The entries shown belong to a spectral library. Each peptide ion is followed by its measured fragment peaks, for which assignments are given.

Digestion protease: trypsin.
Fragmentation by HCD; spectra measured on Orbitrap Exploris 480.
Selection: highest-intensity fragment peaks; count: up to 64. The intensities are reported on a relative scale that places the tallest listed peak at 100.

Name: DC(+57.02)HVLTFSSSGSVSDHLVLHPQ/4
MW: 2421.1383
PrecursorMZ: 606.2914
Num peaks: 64
120.0807 97 imm. F
120.0861 6
129.1023 19
130.0647 5
130.0865 11
133.0431 6 imm. C(cam)
136.0756 8
147.0761 21 y1
147.1125 14
157.0607 8 internal SS-H2O
159.0917 25
170.0600 7
175.0712 6 internal SS
204.1340 9
221.1287 7
227.1019 6 y2-NH3
235.1071 6 internal FS
244.1288 100 y2
257.1398 14
285.1340 27
299.1430 6
300.1456 11
305.1807 17
322.1145 5
328.1401 42
350.2187 8 internal HVL
381.1873 7 y3
399.1301 6
413.1248 24 b3
443.2539 8
468.2449 8
511.7855 19
512.1912 29 b4
523.2751 10 y9²⁺
580.7912 9
585.3183 11
593.3414 7 y5
625.2747 20 b5
636.3329 7 y12-NH3²⁺
644.8395 54 y12²⁺
679.3455 6 y13-H2O²⁺
682.2979 7
688.3515 14 y13²⁺
688.8526 17 y13²⁺ 13C
694.3769 24
696.3380 7
706.4270 9 y6
708.3113 32 b6-H2O
726.3239 16 b6
731.8702 11 y14²⁺
732.3687 19 y14²⁺ 13C
759.8953 18
775.3868 10 y15²⁺
775.8885 11 y15²⁺ 13C
795.3809 12
816.9184 10
817.4183 12
855.3854 6 b7-H2O
858.9312 6
867.4448 14
885.5023 85
908.4662 7
923.4618 8
1045.5453 14 y9
How sure: almost certain